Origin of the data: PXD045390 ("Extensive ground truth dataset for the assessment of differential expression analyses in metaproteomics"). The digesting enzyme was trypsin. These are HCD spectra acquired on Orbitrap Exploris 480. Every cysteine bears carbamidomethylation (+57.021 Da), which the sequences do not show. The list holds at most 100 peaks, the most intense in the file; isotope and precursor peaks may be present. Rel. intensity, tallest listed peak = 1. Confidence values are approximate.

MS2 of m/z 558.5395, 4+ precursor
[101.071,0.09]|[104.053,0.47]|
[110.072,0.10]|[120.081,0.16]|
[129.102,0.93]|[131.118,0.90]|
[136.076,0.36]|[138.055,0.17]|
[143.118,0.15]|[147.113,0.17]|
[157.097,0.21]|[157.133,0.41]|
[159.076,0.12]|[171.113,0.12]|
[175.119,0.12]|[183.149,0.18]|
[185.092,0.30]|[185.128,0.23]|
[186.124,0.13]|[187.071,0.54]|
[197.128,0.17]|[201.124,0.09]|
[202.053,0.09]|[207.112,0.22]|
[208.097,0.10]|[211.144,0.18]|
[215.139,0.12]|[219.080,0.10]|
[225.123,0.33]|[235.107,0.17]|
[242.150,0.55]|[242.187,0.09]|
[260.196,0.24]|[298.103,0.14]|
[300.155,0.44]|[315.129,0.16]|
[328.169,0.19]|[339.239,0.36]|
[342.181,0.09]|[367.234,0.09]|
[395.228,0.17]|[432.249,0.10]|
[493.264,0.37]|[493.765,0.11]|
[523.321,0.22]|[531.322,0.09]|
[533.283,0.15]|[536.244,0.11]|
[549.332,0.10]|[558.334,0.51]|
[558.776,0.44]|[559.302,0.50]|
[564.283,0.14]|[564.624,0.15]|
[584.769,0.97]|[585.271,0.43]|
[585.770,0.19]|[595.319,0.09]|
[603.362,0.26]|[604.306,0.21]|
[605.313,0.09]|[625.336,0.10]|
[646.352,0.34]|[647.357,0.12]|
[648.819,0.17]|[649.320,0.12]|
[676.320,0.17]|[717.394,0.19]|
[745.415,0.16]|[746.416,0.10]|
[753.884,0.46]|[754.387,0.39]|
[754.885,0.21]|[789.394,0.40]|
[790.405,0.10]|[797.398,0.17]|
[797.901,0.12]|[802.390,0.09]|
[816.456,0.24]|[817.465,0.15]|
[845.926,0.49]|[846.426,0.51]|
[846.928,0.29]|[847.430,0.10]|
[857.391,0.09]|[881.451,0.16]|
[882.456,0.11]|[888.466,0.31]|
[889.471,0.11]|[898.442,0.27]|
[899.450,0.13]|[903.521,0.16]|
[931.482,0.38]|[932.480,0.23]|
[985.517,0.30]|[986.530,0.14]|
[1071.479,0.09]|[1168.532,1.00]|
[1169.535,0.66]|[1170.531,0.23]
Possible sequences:
* LQGELPSPLKPPSGCHFNPR (0.99)
PTMs: only the fixed ones
Precursor mass error: -1.3 ppm
Bonds covered: 9 of 19
Order not fixed by the main ion series: L1-Q2, G3-L5, P8-L9, P12-H16, F17-P19
Identified fragments:
| m/z | ion |
|---|---|
| 1168.53 | y10 |
| 584.77 | y10²⁺ |
| 1169.54 | y10+i |
| 242.15 | b2 |
| 846.43 | y15²⁺+i |
| 845.93 | y15²⁺ |
| 753.88 | y13²⁺ |
| 300.16 | internal GEL |
| 585.27 | y10²⁺+i |
| 754.39 | y13²⁺+i |
| 339.24 | internal PLK |
| 225.12 | b2-NH3 |
| 846.93 | y15²⁺+2i |
| 1170.53 | y10+2i |
| 523.32 | internal PSPLK |
| 754.89 | y13²⁺+2i |
| 585.77 | y10²⁺+2i |
| 648.82 | y11²⁺ |
| 797.40 | y14²⁺ |
| 395.23 | internal LPSP |
| 120.08 | immonium F |
| 315.13 | internal QGE |
| 533.28 | y4 |
| 564.28 | y15³⁺ |
| 175.12 | y1 |
| 649.32 | y11²⁺+i |
| 797.90 | y14²⁺+i |
| 536.24 | y9²⁺ |
| 847.43 | y15²⁺+3i |
| 110.07 | immonium H |
| 101.07 | immonium Q |
| 1071.48 | y9 |
Another precursor seems to contribute: MPVIEDGDLK [z=2] - y1 147.11, y2 260.20, b3 328.17, y6 676.32, y7 789.39, y8 888.47, y9 985.52